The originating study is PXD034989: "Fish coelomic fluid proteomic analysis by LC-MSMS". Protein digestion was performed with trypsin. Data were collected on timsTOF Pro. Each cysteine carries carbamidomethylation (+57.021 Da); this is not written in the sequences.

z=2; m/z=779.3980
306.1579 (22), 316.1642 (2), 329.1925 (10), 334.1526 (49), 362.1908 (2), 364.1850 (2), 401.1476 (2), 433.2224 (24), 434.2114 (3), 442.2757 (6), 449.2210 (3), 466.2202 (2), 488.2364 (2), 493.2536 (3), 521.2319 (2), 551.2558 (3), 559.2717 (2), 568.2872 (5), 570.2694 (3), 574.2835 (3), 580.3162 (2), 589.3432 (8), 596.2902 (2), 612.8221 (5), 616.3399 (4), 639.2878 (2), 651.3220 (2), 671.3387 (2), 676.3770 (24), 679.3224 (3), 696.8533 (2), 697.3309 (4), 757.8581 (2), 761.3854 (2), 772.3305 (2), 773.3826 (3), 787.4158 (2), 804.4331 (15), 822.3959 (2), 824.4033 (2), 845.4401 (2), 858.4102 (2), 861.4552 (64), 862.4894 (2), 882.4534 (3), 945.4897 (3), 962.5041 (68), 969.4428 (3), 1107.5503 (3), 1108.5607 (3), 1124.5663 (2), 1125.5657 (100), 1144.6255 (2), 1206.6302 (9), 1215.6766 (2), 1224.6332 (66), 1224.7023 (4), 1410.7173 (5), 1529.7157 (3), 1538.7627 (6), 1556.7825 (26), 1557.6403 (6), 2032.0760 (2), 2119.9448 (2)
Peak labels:
329.1925 y3 +GPR
442.2757 y4 +L
589.3432 y5 +F
676.3770 y6 +S
804.4331 y7 +Q
861.4552 y8 +G
962.5041 y9 +T
1125.5657 y10 +Y
1224.6332 y11 +V
612.8221 y11 2+
1410.7173 y12 +W
334.1526 b2 +FW
433.2224 b3 +V
596.2902 b4 +Y
697.3309 b5 +T
969.4428 b8 +GQS
1107.5503 y10-H2O
1206.6302 y11-H2O
696.8533 y12-H2O 2+
679.3224 b5-H2O
306.1579 a2
568.2872 a4
364.1850 internal VYT
1108.5607 y10-H2O 13C
Assignment: FWVYTGQSFLGPR - 0.99
Mods: none; Calculated monoisotopic mass: 1556.7776 Da; Mass error: +2.5 ppm; Explained intensity: 80%; Bond coverage: 10 of 12; Stretches of unproven order: G11-R13